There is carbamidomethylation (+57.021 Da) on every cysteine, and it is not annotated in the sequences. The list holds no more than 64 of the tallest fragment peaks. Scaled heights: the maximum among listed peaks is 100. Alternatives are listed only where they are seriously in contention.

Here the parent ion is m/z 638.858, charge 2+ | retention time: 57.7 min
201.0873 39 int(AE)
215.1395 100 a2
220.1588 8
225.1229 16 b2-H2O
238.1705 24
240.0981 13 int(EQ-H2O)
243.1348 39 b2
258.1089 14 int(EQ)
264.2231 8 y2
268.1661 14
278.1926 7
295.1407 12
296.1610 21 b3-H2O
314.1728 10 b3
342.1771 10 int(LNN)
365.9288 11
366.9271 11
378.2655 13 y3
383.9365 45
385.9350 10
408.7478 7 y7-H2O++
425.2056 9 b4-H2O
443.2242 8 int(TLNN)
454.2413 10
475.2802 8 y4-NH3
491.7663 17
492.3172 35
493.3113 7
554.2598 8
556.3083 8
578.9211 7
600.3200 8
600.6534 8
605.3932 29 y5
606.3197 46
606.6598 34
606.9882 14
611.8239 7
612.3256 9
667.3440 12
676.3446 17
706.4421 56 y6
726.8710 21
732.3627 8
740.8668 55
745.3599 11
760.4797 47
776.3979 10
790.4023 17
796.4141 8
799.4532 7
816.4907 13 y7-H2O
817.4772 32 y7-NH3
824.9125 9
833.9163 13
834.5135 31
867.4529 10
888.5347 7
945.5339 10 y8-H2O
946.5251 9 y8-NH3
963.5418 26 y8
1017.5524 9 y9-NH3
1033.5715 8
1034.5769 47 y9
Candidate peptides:
#1 ELAEQTLNNIK(+4.03) (firm, 99%)
Modified residues: a SILAC label on K11
Monoisotopic mass: 1275.6972 Da
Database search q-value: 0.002
Protein: ATP-dependent RNA helicase DDX1 (DDX1, Q92499)
Protein positions: 297-307
Species: Homo sapiens
Measured neutral mass: 1275.701 Da
Order not fixed by the main ion series: E1-L2, E4-Q5, L7-N8, I10-K11

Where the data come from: Sample source (organism): Homo sapiens. Experimental condition: strain: Jurkat (CD22BBz CAR clone) co-incubated with NALM6; material: cells; time: 15 min co-incubation; extract: phosphopeptides (TiO2 and Fe-NTA enrichment); fraction: high pH fraction 11. The protease here was trypsin. Precursors were fragmented using HCD; instrument: Q Exactive HF-X.